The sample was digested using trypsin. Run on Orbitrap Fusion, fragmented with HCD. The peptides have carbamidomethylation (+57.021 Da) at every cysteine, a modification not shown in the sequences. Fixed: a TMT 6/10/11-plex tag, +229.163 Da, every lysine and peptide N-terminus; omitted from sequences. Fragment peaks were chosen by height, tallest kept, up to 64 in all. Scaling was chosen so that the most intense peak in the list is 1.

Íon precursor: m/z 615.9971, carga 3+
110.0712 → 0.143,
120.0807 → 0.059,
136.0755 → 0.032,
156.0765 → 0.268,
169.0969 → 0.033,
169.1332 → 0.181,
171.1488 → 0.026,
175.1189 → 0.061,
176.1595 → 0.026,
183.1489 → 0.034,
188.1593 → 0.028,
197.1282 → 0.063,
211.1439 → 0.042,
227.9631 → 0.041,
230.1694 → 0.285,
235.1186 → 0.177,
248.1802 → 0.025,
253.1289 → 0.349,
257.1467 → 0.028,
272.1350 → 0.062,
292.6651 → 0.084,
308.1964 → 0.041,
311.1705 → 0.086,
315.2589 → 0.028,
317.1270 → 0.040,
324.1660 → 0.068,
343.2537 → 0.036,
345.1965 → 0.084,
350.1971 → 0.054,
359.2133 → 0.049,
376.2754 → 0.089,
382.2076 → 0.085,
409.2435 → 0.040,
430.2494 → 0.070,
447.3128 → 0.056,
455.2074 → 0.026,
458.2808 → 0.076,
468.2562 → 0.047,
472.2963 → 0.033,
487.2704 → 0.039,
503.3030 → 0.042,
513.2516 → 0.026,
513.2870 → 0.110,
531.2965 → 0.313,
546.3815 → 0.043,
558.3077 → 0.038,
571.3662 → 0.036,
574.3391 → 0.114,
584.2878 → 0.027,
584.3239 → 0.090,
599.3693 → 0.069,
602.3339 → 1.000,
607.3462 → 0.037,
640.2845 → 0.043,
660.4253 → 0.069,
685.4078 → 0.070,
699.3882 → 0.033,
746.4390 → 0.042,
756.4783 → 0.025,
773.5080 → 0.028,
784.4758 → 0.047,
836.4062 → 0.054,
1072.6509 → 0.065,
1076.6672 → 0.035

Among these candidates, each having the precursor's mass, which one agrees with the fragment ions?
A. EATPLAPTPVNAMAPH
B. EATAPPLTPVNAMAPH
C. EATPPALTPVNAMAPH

B
The counts of b and y ions that match are 9 for A, 11 for B and 9 for C.

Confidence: confident, 99%
What each peak is:
156.0765,y1
253.1289,y2
324.1660,y3
455.2074,y4
640.2845,y6
836.4062,y8
359.2133,b1
430.2494,b2
531.2965,b3
602.3339,b4
699.3882,b5
235.1186,y2-H2O
513.2870,b3-H2O
584.3239,b4-H2O
503.3030,a3
574.3391,a4
169.0969,AP internal
169.1332,PV-CO internal
183.1489,PL-CO internal
197.1282,PV internal
211.1439,PL internal
308.1964,PPL internal
311.1705,PVN internal
317.1270,NAM internal
382.2076,PVNA internal
409.2435,PPLT internal
513.2516,PVNAM internal
584.2878,PVNAMA internal
110.0712,imm(H)
230.1694,cleaved tag